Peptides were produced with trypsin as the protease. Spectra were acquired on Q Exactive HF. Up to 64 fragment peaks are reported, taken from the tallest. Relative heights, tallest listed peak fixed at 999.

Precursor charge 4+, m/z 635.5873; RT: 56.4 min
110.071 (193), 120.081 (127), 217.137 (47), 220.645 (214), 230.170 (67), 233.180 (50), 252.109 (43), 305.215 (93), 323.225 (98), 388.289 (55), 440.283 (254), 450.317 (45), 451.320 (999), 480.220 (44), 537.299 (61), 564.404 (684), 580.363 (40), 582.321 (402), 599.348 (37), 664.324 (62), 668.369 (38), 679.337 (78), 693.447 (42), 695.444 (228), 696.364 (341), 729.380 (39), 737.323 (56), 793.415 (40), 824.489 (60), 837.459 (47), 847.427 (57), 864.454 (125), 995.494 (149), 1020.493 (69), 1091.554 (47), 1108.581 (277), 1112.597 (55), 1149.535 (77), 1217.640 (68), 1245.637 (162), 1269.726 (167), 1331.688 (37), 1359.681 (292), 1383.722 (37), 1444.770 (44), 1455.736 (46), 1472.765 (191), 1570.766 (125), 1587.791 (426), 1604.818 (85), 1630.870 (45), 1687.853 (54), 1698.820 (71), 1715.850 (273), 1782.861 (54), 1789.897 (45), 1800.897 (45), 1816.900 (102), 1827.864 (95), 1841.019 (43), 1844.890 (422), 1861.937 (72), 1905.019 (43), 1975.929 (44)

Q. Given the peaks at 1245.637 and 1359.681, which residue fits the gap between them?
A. It works out to 114.044, which fits asparagine (N) (residue mass 114.043).

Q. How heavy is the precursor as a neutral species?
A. In daltons, 2538.320, from (m/z − 1.00728) × 4.

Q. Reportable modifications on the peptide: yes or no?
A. Yes. Modification list: a TMTpro tag on the N-terminus and a TMTpro tag on K16.

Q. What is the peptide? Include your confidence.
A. (tmtpro)-YNNPAMLHNIDQEMLK(tmtpro)
Probability: 99%

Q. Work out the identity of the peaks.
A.
110.071  immonium H
252.109  HN internal
305.215  cleaved tag
440.283  a1
451.320  y1
480.220  HNID internal
564.404  y2
582.321  b2
664.324  PAMLHN internal
668.369  a3
679.337  b3-NH3
695.444  y3
696.364  b3
793.415  b4
824.489  y4
847.427  b5-NH3
864.454  b5
995.494  b6
1091.554  b7-NH3
1108.581  b7
1217.640  a8
1245.637  b8
1331.688  a9
1359.681  b9
1444.770  a10
1455.736  b10-NH3
1472.765  b10
1570.766  b11-NH3
1587.791  b11
1687.853  a12
1698.820  b12-NH3
1715.850  b12
1816.900  a13
1827.864  b13-NH3
1844.890  b13
1975.929  b14

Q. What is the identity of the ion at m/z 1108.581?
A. The signal at m/z 1108.581 corresponds to b7, namely the first 7 residues (YNNPAML), charge 1+.

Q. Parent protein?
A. COP9 signalosome complex subunit 3 (Cops3, Q68FW9), residues 367 to 382.